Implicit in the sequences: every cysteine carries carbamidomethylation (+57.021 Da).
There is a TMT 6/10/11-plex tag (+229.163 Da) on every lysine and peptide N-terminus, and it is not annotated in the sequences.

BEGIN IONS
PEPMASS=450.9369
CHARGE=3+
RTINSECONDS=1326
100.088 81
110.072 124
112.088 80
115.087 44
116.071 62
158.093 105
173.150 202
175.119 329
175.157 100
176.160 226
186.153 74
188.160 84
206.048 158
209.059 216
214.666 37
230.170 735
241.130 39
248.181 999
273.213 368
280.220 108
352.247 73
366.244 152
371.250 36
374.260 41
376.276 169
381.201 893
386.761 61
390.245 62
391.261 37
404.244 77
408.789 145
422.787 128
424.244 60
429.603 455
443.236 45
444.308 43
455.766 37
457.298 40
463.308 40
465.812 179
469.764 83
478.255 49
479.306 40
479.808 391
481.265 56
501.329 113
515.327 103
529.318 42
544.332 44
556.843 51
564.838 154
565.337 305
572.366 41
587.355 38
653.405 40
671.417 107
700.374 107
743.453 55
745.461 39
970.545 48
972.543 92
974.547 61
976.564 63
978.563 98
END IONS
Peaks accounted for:
230.17 → tag ion
429.60 → parent-CH4SO^3
479.81 → b5^2
175.12 → y1
366.24 → b3^2
422.79 → b4^2
700.37 → y7-CH4SO
158.09 → y1-NH3
515.33 → b6^2
112.09 → R-NH3 immonium
443.24 → y4-CH4SO
Candidates, best first: {"KGSINAM[+15.9949]R": "90%"}
Modified residues: oxidation on M7
Theoretical neutral mass: 1349.7855 Da
Error: +2.5 ppm
Explained intensity: 29%
Protein: Glutathione S-transferase kappa 1 (Gstk1, Q9DCM2)
Protein positions: 94-101
Organism: Mus musculus
Residues whose order the peaks leave open: K1-S3

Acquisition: The material is from Mus musculus. Sample conditions: material: skeletal muscle. Digestion protease: trypsin. Instrument | Q Exactive HF.